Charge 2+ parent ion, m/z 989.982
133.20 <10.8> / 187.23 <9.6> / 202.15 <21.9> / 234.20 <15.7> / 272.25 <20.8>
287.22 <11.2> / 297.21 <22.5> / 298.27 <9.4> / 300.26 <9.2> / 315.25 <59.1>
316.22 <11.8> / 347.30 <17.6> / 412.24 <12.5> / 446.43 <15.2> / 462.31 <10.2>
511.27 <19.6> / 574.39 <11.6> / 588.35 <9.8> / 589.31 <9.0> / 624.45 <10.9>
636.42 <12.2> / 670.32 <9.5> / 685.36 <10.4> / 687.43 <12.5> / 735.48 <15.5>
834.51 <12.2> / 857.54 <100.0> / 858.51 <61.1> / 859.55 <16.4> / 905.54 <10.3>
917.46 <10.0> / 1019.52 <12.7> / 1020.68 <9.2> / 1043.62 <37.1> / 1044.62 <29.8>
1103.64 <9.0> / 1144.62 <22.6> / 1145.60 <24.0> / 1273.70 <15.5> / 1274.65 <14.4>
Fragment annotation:
1144.62,y10+
687.43,y12++
462.31,b5+
588.35,b7-H2O+
300.26,b3-H2O+
Proposed sequence: DDSGSGSKTEQSVALLEQK (tentative)
Measured neutral mass: 1977.949 Da

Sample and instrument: The sample under study is from Homo sapiens. Conditions of this sample: method: HCD, ion trap MS2, MaxQuant peak list partition of pooled runs; content: spectra pooled from all runs. Protease: trypsin. The fragment scans are low resolution (about ±0.5 m/z).